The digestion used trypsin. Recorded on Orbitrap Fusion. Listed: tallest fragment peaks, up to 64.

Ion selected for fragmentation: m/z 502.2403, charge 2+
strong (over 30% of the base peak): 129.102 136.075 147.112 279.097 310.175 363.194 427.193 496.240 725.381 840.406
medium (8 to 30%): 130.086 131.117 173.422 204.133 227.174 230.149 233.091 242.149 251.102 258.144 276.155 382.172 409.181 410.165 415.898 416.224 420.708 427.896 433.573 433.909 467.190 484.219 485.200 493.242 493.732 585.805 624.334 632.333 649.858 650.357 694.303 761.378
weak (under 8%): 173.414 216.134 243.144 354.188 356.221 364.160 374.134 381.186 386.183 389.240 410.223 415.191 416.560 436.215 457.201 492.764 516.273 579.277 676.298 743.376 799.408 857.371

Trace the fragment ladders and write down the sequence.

Precursor (2+) at m/z 502.2403: neutral mass 1002.466 Da.

y ladder (C-terminus first), start = water + proton (19.018):
y1 147.112: +128.094 = K
y2 310.175: +163.063 = Y
y? 496.240: +186.065 = maybe W, or A + D, or E + G; order not shown
y? 624.334: +128.094 = K
y? 725.381: +101.047 = T
y? 840.406: +115.025 = D
The last y ion falls 163.07 short of MH+, which corresponds to Y

The b ions, taken from the N-terminus, build up from a proton (1.007):
b2 279.097: +278.090 = maybe D + Y, or F + M, or M + M(+15.99); order not shown
b? 694.303: +415.206 = an unresolved gap
b? 857.371: +163.068 = Y
Remainder from the last b ion to MH+ minus water: 128.09 = K

Reading, N- to C-terminus: YDTK[186.065 Da]YK (unresolved stretches are given as masses).

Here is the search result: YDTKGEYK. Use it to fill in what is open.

GE accounts for the 186.065 gap (calc. 186.064).
Its calculated mass is 1002.466 Da, and the precursor gives 1002.466.

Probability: 0.99
Identified fragments:
  129.102 y1-H2O
  130.086 y1-NH3
  136.075 Y immonium
  147.112 y1
  230.149 TK internal
  251.102 a2
  279.097 b2
  310.175 y2
  354.188 y6-H2O^2
  363.194 y6^2
  420.708 y7^2
  496.240 y4
  624.334 y5
  676.298 b6-H2O
  694.303 b6
  725.381 y6
  840.406 y7
  857.371 b7